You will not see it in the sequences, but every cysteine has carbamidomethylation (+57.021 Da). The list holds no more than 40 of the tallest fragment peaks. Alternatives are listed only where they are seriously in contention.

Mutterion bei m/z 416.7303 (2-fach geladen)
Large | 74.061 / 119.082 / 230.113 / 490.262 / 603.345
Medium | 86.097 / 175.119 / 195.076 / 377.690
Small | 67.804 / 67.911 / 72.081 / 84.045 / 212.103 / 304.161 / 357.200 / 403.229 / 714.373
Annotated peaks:
y1 175.119
y2 304.161
y3 403.229
y4 490.262
y5 603.345
b2 230.113
y6-17 714.373
y6-18(2+) 357.200
b2-18 212.103
a1 74.061
Imm-V 72.081
Imm-E-18 84.045
Imm-L/I 86.097
Likeliest peptide: TQISVER
Confidence in the match: fairly high, 95%
Formula: C34H61N11O13; Calculated monoisotopic mass: 831.4450 Da; Precursor error: +1.2 ppm; Share of listed intensity explained: 75%; Cleavages seen: 5 of 6; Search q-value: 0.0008; From protein: Polyhydroxyalkanoic acid system protein (PP_5010, Q88D18); Residues: 22-28; Organism: Pseudomonas putida; Measured neutral mass: 831.446 Da

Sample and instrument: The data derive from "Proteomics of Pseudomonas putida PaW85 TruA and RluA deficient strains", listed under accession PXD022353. Origin (species): Pseudomonas putida KT2440. Sample details: strain: PaW85 (KT2440 isogenic); material: whole cells; genotype: truA deletion; medium: M9 glucose + casamino acids; time: mid-log phase. Proteins were cut into peptides with trypsin. The experiment used LTQ Orbitrap XL as its mass spectrometer.